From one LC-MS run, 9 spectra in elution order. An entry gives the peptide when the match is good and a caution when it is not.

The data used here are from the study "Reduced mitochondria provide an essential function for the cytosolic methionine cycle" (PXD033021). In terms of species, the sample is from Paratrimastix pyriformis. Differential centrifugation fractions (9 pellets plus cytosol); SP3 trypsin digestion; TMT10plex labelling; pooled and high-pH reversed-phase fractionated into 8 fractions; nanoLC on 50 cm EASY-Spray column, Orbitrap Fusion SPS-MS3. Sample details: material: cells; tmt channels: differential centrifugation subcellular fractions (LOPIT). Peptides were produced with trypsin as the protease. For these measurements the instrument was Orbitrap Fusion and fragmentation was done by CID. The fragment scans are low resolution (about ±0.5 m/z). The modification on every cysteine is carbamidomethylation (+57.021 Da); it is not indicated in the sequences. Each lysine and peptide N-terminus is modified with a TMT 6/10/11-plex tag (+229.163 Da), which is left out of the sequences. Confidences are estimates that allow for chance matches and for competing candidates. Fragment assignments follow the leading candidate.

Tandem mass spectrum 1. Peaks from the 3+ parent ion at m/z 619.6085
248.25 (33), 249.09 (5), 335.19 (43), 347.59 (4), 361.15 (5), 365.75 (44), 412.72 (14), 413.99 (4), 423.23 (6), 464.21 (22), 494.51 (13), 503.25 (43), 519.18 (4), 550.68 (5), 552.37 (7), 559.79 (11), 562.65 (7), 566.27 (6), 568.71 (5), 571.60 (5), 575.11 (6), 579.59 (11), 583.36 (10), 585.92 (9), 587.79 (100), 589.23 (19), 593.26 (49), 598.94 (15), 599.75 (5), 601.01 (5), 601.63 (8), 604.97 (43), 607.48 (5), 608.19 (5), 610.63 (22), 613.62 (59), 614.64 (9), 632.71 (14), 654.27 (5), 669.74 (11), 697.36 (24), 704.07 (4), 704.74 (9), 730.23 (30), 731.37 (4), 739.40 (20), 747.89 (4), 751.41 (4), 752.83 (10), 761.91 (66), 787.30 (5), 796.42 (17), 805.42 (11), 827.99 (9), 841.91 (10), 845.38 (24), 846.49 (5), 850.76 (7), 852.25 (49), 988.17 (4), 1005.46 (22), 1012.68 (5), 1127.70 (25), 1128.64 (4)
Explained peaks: b11++ = 761.91; p-H2O+++ = 613.62; y4 = 593.26; y5++ = 365.75; y7++ = 503.25; y2 = 335.19; y5 = 730.23; y6 = 845.38; b10++ = 697.36; y7 = 1005.46; y3 = 464.21; b5 = 739.40; b9++ = 632.71; y8++ = 559.79; y10++ = 669.74; b12++ = 841.91; b11-H2O++ = 752.83; y6++ = 423.23; y6 13C = 846.49; b3 = 519.18; y5 13C = 731.37
Assignment: TTSYGICDHEECR (confident)
Share of listed intensity explained: 49%
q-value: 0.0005
Source protein: 40S ribosomal protein S15a (PAPYR_7489, A0ABQ8UJZ8)
Protein's organism: Paratrimastix pyriformis
Observed mass: 1855.804 Da
Residues the ladder does not order: T1-S3, Y4-G5

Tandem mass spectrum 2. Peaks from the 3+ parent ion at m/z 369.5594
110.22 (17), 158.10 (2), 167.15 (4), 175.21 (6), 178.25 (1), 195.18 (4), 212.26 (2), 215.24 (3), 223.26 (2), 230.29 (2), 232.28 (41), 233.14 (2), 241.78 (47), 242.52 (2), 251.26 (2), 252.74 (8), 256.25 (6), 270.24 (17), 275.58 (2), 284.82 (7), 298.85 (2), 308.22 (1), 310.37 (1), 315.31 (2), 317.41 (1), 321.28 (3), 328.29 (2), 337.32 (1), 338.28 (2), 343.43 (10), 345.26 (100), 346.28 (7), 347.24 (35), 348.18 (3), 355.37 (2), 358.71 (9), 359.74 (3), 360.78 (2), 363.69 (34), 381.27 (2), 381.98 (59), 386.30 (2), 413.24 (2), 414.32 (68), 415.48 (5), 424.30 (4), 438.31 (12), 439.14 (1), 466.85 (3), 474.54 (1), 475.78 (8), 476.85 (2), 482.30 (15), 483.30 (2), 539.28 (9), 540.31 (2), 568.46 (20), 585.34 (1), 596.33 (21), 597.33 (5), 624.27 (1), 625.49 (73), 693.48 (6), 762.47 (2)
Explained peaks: y3 = 345.26; b5 = 625.49; b2 = 414.32; b6++ = 381.98; y4++ = 241.78; y2 = 232.28; y7++ = 347.24; p-H2O+++ = 363.69; y6 = 596.33; b4 = 568.46; H immonium = 110.22; y5++ = 270.24; y4 = 482.30; b7++ = 438.31; b1 = 343.43; y5 = 539.28; b4++ = 284.82; y1 = 175.21; y7 = 693.48; b2 13C = 415.48; y6 13C = 597.33; y2-NH3 = 215.24; b8++ = 466.85; a2 = 386.30; y6++ = 298.85; y5 13C = 540.31; y4 13C = 483.30; y3-NH3 = 328.29
Assignment: LAPGGHLGR (confident)
Share of listed intensity explained: 86%
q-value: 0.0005
Source protein: 60S ribosomal protein L4-B (PAPYR_3199, A0ABQ8UQ40)
Protein's organism: Paratrimastix pyriformis
Observed mass: 1105.656 Da
Residues the ladder does not order: none

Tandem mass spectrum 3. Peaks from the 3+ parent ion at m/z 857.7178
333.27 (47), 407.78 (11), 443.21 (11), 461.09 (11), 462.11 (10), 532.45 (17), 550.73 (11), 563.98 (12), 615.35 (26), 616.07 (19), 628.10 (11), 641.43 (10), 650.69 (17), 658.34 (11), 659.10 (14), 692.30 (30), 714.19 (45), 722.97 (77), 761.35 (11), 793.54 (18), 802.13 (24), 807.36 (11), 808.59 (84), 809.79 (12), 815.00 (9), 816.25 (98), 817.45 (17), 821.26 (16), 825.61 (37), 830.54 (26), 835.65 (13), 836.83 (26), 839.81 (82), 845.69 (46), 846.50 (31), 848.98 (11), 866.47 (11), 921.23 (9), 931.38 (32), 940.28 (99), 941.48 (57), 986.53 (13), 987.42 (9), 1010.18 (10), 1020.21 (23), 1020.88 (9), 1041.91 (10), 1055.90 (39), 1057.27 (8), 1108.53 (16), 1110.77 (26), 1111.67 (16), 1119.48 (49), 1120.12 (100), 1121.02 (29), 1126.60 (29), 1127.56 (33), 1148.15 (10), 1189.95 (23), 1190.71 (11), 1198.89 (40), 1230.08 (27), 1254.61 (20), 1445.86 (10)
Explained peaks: b14++ or y8 = 940.28; b12++ = 816.25; b11++ = 722.97; b17++ = 1119.48; y3 = 333.27; b19++ = 1198.89; b16++ = 1055.90; y6 = 692.30; y9 = 1126.60; b17-H2O++ = 1110.77; b9++ = 615.35; b15++ = 1020.21; y10 = 1254.61; y5 = 532.45; y9-H2O = 1108.53; b10++ = 659.10; b7 = 986.53; y9++ = 563.98; b5++ = 407.78; b13++ = 866.47; y10++ = 628.10; y4-H2O or b6++ = 443.21; y4 = 461.09; b18++ = 1148.15; b7 13C = 987.42
Assignment: HGFENATNESQWTM[Oxidation]CAQGTR selected as M+1 (confident)
Share of listed intensity explained: 43%
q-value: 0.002
Source protein: Uncharacterized protein (PAPYR_9220, A0ABQ8U8U3)
Protein's organism: Paratrimastix pyriformis
Observed mass: 2570.132 Da (M+1 peak)
Residues the ladder does not order: H1-N5, A6-T7, N8-E9

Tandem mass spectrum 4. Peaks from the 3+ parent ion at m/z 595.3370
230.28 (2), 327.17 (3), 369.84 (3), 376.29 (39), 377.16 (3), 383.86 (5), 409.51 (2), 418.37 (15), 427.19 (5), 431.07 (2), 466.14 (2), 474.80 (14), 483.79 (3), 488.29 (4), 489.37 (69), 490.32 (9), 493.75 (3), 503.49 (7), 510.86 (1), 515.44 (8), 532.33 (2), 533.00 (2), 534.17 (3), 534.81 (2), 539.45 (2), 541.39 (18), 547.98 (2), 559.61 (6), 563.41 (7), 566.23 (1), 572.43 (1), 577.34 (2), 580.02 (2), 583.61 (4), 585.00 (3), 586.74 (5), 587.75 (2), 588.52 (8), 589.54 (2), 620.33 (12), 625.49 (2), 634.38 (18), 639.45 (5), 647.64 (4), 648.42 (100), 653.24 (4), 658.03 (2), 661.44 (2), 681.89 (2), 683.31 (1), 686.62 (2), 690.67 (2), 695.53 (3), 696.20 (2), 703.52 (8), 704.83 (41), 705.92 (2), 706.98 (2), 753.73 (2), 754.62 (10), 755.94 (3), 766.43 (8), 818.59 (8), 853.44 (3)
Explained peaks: b10++ = 648.42; y2 = 489.37; b11++ = 704.83; y1 = 376.29; b8++ = 541.39; b6-H2O++ = 418.37; b7-H2O++ = 474.80; y2 13C = 490.32; b5 = 766.43; y3 = 588.52; y5 = 818.59; y4 = 703.52; b4++ = 327.17; b6 = 853.44; y1 13C = 377.16; b7++ = 483.79; y3 13C = 589.54
Assignment: HN[Deamidated]GNISLDDVIK (fairly confident) / HNGN[Deamidated]ISLDDVIK (doubtful)
Share of listed intensity explained: 68%
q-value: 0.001
Source protein: 60S ribosomal protein L12-A (PAPYR_9600, A0ABQ8UAS1)
Protein's organism: Paratrimastix pyriformis
Observed mass: 1782.989 Da
Residues the ladder does not order: H1-N4

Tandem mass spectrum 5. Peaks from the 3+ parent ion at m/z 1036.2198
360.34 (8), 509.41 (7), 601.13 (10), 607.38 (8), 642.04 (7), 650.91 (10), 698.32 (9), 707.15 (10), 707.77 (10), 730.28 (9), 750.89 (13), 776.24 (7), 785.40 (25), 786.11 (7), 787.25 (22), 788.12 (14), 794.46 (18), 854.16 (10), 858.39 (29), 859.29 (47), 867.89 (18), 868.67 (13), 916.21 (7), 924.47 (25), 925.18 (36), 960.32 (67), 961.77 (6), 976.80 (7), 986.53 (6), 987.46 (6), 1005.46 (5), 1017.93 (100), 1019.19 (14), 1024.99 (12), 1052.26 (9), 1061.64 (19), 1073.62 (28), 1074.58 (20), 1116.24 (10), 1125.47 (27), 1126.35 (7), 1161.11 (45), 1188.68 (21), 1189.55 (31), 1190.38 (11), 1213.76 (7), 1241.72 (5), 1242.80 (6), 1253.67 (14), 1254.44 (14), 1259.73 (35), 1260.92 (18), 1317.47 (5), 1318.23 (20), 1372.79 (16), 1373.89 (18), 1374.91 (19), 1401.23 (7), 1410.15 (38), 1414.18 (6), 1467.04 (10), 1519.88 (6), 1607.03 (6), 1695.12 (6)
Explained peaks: b15++ = 1017.93; b14++ = 960.32; b12-H2O++ = 859.29; b18++ = 1161.11; b23++ = 1410.15; y12 = 1259.73; b19++ = 1189.55; y8 = 858.39; y10 = 1073.62; b17++ = 1125.47; b13++ = 924.47; y11 = 1188.68; y10 13C = 1074.58; b11++ = 794.46; b12++ = 867.89; y13 = 1372.79; b20++ = 1253.67; b24++ = 1467.04; b8++ = 650.91; b9++ = 707.77; b17-H2O++ = 1116.24; b16-H2O++ = 1052.26; b7++ = 607.38; y3 = 360.34; b5++ = 509.41; b7 = 1213.76; y15 = 1607.03; y9 = 986.53; y14 = 1519.88; y12-H2O = 1241.72
Assignment: KEEATPVSLSSFLADSQAGQ[Deamidated]QLANR (leaning) / KEEATPVSLSSFLADSQ[Deamidated]AGQQLANR (doubtful)
Source protein: Hyaluronan/mRNA-binding protein domain-containing protein (PAPYR_10430, A0ABQ8U5Z8)
Protein's organism: Paratrimastix pyriformis
Observed mass: 3105.638 Da

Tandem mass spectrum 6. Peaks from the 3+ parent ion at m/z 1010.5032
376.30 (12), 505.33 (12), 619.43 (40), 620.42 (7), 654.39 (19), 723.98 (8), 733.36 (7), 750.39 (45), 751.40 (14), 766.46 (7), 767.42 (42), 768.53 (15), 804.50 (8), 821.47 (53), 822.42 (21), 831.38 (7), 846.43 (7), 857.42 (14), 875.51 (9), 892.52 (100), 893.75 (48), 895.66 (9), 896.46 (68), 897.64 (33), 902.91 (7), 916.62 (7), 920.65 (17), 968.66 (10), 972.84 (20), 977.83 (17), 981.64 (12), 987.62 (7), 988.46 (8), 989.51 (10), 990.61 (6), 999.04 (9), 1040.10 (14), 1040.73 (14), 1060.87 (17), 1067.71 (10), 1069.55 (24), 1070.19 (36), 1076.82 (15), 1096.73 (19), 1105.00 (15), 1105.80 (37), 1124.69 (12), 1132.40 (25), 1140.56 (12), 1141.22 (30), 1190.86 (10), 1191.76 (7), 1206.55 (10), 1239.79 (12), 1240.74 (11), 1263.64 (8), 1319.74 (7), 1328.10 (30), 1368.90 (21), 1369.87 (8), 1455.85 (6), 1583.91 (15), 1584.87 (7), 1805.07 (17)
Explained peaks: y6 = 892.52; y5 = 821.47; y4 = 750.39; b5 = 767.42; y3 = 619.43; b22++ = 1328.10; y18++ = 1132.40; b17++ = 1069.55; y5 13C = 822.42; b4 = 654.39; b15++ = 977.83; b14++ = 920.65; b12 = 1583.91; y8 = 1076.82; b18++ = 1105.00; b5 13C = 768.53; y4 13C = 751.40; b19++ = 1140.56; b9 = 1239.79; y1 = 376.30; a7 = 981.64; b8 = 1124.69; y2 = 505.33; b9 13C = 1240.74; y9 = 1190.86; y17++ = 1067.71; b20++ = 1206.55; b15-H2O++ = 968.66; y6-NH3 = 875.51; y11++ = 723.98; y5-NH3 = 804.50; b12 13C = 1584.87; y3 13C = 620.42; y9 13C = 1191.76; y13++ = 831.38; y7-H2O = 987.62; y4-NH3 = 733.36; b11 = 1455.85
Assignment: GYGFIELN[Deamidated]DESQQQNAIAAMNEK (fairly confident)
Share of listed intensity explained: 59%
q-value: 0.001
Source protein: Glycine-rich RNA binding protein (PAPYR_9071, A0ABQ8U990)
Protein's organism: Paratrimastix pyriformis
Observed mass: 3028.488 Da
Residues the ladder does not order: G1-F4, L7-N8, A16-I17

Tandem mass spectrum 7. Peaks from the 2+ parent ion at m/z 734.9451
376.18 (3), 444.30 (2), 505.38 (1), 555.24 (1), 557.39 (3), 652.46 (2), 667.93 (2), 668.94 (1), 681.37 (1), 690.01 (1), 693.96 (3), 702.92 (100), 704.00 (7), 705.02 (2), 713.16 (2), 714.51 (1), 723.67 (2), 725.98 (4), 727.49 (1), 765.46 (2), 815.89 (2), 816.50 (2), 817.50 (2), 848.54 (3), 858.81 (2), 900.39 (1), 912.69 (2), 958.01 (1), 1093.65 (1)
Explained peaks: p-H2O++ = 725.98; b3 = 557.39; y1 = 376.18; y3 = 652.46; y4 = 765.46; b7 = 1093.65
Assignment: TLLM[Oxidation]LFEK (fairly confident)
Share of listed intensity explained: 9%
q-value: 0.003
Source protein: ornithine carbamoyltransferase (PAPYR_1385, A0ABQ8UXT3)
Protein's organism: Paratrimastix pyriformis
Observed mass: 1467.876 Da
Residues the ladder does not order: T1-L3, F6-E7

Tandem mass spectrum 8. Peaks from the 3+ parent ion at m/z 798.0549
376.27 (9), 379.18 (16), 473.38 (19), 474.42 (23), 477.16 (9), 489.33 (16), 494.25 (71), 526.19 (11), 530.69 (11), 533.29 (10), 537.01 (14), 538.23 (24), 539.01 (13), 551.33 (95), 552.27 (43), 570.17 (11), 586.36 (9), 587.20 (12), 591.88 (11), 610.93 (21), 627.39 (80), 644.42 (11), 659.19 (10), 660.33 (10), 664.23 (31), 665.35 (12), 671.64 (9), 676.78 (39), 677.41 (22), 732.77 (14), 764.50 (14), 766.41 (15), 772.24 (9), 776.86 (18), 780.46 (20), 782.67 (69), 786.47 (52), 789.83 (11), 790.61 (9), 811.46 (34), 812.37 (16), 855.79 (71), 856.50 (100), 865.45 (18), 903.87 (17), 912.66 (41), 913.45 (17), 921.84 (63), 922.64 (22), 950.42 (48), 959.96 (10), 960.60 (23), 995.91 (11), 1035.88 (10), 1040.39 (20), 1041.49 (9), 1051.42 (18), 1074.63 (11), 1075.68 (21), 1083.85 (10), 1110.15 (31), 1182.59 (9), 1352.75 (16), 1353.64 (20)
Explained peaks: y5 = 551.33; b10++ = 627.39; y4 = 494.25; b13-H2O++ = 782.67; b15++ = 921.84; b16++ = 950.42; y5 13C = 552.27; y8 or b15-H2O++ = 912.66; b11++ = 676.78; y7 = 811.46; y6 = 664.23; y9 = 1040.39; b8 = 1051.42; b6 = 865.45; b3 = 489.33; y3 = 379.18; b11 = 1352.75; y7 13C = 812.37; b5 or y14++ = 764.50; y6 13C = 665.35; y18++ = 995.91; b18++ = 1035.88; y5-H2O = 533.29; b9 = 1182.59; y9 13C = 1041.49; y12++ = 671.64; y4-NH3 = 477.16
Assignment: DGSQFTADMAVQTFLGN[Deamidated]GFR (fairly confident)
Share of listed intensity explained: 53%
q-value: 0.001
Source protein: urocanate hydratase (PAPYR_5116, A0ABQ8UQS3)
Protein's organism: Paratrimastix pyriformis
Observed mass: 2391.143 Da
Residues the ladder does not order: D1-G2, Q4-T6, A7-D8, Q12-T13, F19-R20

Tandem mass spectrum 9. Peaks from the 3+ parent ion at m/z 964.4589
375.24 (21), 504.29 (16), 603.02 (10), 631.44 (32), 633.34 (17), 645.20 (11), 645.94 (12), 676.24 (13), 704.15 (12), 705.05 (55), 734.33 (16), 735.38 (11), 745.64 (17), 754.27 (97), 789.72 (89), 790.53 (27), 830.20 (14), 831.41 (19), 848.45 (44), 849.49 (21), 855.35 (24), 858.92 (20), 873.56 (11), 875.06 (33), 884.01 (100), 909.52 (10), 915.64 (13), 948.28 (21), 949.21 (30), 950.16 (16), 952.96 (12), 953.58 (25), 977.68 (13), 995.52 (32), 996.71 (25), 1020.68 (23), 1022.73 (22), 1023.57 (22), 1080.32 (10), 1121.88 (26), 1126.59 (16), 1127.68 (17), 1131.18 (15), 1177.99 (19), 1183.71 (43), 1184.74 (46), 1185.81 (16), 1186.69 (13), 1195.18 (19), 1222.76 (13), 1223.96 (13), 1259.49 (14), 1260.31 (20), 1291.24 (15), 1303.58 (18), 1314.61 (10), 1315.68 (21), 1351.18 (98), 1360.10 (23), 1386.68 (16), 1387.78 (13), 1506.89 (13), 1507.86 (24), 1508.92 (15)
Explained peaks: b12++ = 754.27; b13++ = 789.72; y7 = 848.45; y10 = 1183.71; y8 = 995.52; b16++ = 949.21; y8 13C = 996.71; b14++ = 855.35; b6 = 1020.68; b17++ = 1022.73; y7 13C = 849.49; y3 = 375.24; y5 = 633.34; y9 = 1126.59; y6 or y13-H2O++ = 734.33; y4 = 504.29; b21++ = 1259.49; b8 = 1222.76; b12 = 1506.89; y8-H2O = 977.68; b5 = 873.56; y11 = 1314.61
Assignment: WEVNN[Deamidated]FTTGAGVAMGMFNTEESIR (tentative) / WEVN[Deamidated]NFTTGAGVAMGMFNTEESIR (tentative)
Source protein: Isocitrate dehydrogenase [NADP] (PAPYR_1538, A0ABQ8USP9)
Protein's organism: Paratrimastix pyriformis
Observed mass: 2890.355 Da